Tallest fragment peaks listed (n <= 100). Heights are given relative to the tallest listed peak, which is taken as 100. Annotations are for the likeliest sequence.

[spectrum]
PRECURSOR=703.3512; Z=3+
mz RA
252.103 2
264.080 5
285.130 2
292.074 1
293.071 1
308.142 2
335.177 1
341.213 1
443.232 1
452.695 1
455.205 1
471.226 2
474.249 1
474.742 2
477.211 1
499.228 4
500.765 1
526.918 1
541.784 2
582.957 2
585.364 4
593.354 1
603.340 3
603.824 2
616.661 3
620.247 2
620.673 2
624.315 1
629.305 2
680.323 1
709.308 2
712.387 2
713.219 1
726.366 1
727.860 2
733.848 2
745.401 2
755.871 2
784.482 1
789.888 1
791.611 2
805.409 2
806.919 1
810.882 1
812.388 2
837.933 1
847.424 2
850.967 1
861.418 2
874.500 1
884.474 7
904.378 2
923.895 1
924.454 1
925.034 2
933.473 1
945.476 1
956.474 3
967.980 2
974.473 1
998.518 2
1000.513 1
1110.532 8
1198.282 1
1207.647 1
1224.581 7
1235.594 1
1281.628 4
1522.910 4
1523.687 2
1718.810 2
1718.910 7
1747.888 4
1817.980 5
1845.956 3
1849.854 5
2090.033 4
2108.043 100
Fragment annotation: 2108.043 precursor; 1110.532 b9; 884.474 y8; 1224.581 b10; 585.364 y5; 499.228 b4; 1845.956 y16; 1523.687 b13; 805.409 y14^2; 755.871 y13^2; 998.518 y9; 810.882 b14^2
Match: FDVHVIDFHNPSDPVEIK
Certainty: 80%
Runners-up: another sequence or form, probability 20%

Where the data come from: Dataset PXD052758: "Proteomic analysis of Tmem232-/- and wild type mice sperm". Sample: Mus musculus. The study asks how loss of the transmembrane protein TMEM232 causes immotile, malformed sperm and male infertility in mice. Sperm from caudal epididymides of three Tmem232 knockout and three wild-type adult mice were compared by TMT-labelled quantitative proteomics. Experimental condition: material: sperm from caudal epididymis; time: 8 weeks old; multiplexed genotypes: Tmem232 knockout and wild type. Digestion: trypsin. Run on timsTOF Pro. The peak lists were processed by MaxQuant, which moves fragments of known charge to their 1+ m/z.